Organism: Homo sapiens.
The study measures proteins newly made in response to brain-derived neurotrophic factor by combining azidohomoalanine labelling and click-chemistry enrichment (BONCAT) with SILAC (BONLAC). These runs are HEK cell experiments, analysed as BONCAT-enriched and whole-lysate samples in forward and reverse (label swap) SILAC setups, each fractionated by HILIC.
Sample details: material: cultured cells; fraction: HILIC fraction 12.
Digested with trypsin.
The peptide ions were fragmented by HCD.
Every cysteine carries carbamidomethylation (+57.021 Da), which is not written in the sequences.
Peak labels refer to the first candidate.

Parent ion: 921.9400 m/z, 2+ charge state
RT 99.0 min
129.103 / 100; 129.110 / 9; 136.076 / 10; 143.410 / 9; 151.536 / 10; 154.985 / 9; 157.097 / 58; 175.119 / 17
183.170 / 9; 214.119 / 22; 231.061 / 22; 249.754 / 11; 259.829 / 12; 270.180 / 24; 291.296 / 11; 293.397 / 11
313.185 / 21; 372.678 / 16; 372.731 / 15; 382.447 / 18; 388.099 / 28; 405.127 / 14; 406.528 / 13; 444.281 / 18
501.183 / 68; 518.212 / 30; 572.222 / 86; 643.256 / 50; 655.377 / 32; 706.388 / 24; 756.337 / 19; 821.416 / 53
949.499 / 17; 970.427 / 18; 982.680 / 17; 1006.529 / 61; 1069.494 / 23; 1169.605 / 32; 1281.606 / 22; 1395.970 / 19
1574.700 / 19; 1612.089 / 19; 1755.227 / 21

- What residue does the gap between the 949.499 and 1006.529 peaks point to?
  The step is 57.030; glycine (G) has residue mass 57.021 and matches it.

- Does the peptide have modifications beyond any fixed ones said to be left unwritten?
  Yes. To be listed: carbamylation on the N-terminus.

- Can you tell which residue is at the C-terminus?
  R, that is, arginine.

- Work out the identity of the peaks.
  a1 at 129.103, y9 at 1006.529, b1 at 157.097, y7 at 821.416, y10 at 1169.605, b2 at 270.180, y6 at 706.388, y8 at 949.499, y1 at 175.119, internal-SSDD at 405.127, Imm-Y at 136.076

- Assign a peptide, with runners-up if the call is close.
  [Carbamyl]-ILSSDDYGKDLTSVMR
Assignment confidence: 0.90
Alternatives: none

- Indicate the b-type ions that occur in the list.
  b1 and b2.

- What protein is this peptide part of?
  Spectrin beta chain, non-erythrocytic 1 (SPTBN1, Q01082), residues 660 to 675.

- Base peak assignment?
  The annotation at m/z 129.103 is a1, which stands for the first residue (I), charge 1+, minus CO.